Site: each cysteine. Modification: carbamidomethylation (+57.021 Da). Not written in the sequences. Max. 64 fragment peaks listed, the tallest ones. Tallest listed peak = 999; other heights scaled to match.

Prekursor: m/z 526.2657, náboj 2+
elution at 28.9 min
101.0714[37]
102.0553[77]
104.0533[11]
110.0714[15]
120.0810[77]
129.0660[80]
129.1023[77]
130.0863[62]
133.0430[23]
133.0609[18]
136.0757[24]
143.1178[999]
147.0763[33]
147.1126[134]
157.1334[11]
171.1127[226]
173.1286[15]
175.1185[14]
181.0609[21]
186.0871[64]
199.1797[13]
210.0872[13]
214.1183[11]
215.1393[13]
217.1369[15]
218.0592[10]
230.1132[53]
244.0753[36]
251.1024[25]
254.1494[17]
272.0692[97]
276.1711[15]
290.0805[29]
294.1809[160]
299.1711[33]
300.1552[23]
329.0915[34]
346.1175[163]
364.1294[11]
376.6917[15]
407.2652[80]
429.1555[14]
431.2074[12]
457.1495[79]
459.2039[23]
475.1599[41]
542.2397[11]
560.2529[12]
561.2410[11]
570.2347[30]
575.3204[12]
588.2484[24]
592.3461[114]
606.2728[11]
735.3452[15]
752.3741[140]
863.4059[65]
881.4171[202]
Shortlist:
#1 GIECGQIFK	0.99
Monoisotopic mass: 1050.5168 Da | Precursor mass error: +0.0 ppm | Matched intensity: 81% | Bonds covered: 6 of 8 | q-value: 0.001 | Neutral mass: 1050.517 Da | Residues the ladder does not order: G1-I2, G5-Q6
Peak annotations:
  101.0714 immonium Q
  102.0553 immonium E
  120.0810 immonium F
  129.1023 y1-H2O
  130.0863 y1-NH3
  133.0430 immonium C(cam)
  143.1178 a2
  147.1126 y1
  171.1127 b2
  186.0871 GQ internal
  218.0592 CG internal
  272.0692 EC-H2O internal
  276.1711 y2-H2O
  290.0805 EC internal
  294.1809 y2
  299.1711 GQI internal
  300.1552 b3
  346.1175 CGQ internal
  376.6917 y6++
  407.2652 y3
  459.2039 CGQI internal
  475.1599 ECGQ internal
  575.3204 y5-NH3
  592.3461 y5
  735.3452 y6-NH3
  752.3741 y6
  863.4059 y7-H2O
  881.4171 y7

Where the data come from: Enzymatic digestion was performed using trypsin. For these measurements the instrument was Q Exactive HF and fragmentation was done by HCD.